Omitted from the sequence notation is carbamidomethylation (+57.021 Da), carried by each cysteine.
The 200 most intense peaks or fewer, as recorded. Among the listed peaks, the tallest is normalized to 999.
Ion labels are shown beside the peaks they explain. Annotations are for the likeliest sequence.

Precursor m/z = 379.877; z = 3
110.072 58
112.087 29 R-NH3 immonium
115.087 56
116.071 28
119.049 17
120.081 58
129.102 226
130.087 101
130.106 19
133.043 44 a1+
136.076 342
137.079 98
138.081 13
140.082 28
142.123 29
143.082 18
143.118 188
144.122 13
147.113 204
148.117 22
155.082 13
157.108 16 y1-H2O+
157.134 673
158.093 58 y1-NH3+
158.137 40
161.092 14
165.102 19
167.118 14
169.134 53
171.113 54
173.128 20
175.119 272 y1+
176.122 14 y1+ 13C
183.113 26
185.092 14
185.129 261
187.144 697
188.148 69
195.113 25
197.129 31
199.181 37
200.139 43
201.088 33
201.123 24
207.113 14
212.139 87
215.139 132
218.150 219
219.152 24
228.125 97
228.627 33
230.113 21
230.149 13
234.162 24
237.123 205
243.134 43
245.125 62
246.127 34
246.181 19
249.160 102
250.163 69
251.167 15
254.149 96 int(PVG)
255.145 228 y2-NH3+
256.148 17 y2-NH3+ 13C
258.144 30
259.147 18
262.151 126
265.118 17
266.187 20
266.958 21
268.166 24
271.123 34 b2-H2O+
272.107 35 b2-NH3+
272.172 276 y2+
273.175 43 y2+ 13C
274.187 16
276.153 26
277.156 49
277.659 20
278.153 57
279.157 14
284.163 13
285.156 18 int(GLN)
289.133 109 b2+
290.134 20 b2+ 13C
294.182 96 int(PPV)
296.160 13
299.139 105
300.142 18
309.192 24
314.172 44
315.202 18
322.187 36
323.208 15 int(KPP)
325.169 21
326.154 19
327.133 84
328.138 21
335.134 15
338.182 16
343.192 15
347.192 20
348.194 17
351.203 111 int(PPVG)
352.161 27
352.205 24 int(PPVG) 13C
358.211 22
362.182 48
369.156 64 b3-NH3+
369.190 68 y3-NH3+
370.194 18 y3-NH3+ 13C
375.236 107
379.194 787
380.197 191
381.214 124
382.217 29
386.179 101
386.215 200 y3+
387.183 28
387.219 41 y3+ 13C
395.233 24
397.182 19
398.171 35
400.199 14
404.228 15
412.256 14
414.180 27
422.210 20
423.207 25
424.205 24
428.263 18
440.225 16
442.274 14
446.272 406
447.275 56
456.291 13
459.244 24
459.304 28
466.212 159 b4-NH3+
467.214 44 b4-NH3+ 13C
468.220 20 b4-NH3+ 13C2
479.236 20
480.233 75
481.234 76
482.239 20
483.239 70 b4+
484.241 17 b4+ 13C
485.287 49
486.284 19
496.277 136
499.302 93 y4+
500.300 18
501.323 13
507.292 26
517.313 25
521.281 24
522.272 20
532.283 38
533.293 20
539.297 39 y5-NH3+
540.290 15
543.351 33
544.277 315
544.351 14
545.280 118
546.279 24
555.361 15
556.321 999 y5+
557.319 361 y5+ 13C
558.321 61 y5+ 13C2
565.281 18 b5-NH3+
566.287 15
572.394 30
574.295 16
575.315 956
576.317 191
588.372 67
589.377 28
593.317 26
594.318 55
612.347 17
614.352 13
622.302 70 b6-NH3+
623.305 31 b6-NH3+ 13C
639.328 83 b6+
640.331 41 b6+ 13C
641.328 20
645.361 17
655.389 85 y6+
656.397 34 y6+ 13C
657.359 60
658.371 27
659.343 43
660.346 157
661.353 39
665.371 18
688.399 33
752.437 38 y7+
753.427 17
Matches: {"CKPPVGLNPR": "secure"}
Elemental formula: C49H84N16O13S
Calculated mass: 1136.6124 Da
Bonds covered: 8 of 9
Protein match: Zinc finger protein 746 (ZNF746, Q6NUN9)
Residues: 385-394
Organism: Homo sapiens
Observed mass: 1136.609 Da

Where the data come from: The sample was prepared from Homo sapiens. Recorded for this sample: strain: HEK293T; material: cells; method: Q Exactive, data-dependent MS/MS. The peptides result from digestion with trypsin. Fragmentation was done with HCD.